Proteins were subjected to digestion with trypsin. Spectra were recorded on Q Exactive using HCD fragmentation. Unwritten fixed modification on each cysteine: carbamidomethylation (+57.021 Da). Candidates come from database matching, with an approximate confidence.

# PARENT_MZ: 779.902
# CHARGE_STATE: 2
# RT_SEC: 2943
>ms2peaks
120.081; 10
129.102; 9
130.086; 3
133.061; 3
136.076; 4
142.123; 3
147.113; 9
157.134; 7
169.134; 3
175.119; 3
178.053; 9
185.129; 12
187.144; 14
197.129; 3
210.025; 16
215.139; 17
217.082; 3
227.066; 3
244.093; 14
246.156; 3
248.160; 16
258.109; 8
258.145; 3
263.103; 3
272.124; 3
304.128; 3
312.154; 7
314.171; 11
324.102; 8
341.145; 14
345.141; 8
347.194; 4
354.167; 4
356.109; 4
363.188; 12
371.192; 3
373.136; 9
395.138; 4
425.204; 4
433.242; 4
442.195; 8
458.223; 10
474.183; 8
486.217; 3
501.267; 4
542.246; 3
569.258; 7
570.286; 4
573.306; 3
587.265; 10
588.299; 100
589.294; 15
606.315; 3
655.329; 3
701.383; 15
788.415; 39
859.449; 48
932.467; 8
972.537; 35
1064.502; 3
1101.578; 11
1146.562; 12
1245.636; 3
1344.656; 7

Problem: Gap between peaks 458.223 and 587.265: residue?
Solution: The distance between the peaks is 129.042, which fits the residue mass of glutamate (E), 129.043.

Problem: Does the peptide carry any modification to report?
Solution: The answer is no.

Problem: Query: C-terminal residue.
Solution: The residue is lysine (K).

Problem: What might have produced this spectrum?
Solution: LTDQELASLPQDTK (confidence 99%)

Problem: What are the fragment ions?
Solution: 129.102 [y1-H2O]; 130.086 [y1-NH3]; 147.113 [y1]; 187.144 [a2]; 197.129 [b2-H2O]; 215.139 [b2]; 217.082 [internal-TD]; 244.093 [internal-DQ]; 248.160 [y2]; 258.109 [internal-QE]; 312.154 [b3-H2O]; 341.145 [internal-PQD]; 345.141 [internal-TDQ]; 363.188 [y3]; 371.192 [internal-QEL]; 373.136 [internal-DQE]; 442.195 [internal-PQDT]; 458.223 [b4]; 474.183 [internal-TDQE]; 486.217 [internal-DQEL]; 569.258 [b5-H2O]; 570.286 [y5-H2O]; 587.265 [b5]; 588.299 [y5]; 606.315 [y11-H2O++]; 701.383 [y6]; 788.415 [y7]; 859.449 [y8]; 972.537 [y9]; 1101.578 [y10]; 1344.656 [y12]
Probable second peptide in the scan: LAEVDVDEVGVSGAAK/2 at m/z 779.90, with 185.129 [b2]; 314.171 [b3]; 433.242 [y5]; 932.467 [y10]; 1146.562 [y12]; 1245.636 [y13]